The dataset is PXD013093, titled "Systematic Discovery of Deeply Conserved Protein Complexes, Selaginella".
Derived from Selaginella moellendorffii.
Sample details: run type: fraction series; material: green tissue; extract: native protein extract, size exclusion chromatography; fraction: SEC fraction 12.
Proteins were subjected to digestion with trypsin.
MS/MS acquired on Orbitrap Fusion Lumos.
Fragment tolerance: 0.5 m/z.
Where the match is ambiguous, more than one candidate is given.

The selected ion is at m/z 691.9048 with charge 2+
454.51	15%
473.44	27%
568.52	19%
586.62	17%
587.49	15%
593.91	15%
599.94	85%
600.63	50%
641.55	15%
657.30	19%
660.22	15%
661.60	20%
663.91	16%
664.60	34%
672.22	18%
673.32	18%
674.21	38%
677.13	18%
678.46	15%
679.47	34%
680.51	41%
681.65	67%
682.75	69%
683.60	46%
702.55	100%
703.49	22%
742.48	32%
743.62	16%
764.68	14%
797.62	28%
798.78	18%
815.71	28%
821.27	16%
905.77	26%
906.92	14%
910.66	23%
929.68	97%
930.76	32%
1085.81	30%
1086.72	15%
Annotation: 702.55 -> y7; 815.71 -> y8 +L; 929.68 -> y9 +N; 1085.81 -> y11 +GV; 599.94 -> y12^2 +I; 454.51 -> b5; 568.52 -> b6 +N; 681.65 -> b7 +L; 473.44 -> y5-H2O; 797.62 -> y8-H2O; 664.60 -> b7-NH3; 682.75 -> p-H2O^2; 703.49 -> y7 iso1; 798.78 -> y8-H2O iso1; 930.76 -> y9 iso1; 1086.72 -> y11 iso1
Candidate: AIIGVNLPNVSTGK, probability 90%
Mods: none
Molecular formula: C61H107N17O19
Monoisotopic mass: 1381.7929 Da
Error: +1.5 ppm
Bonds covered: 5 of 13
Source protein: Uncharacterized protein (SELMODRAFT_156847, D8SN26)
Location: 92-105
Stretches of unproven order: A1-I2, G4-V5, P8-K14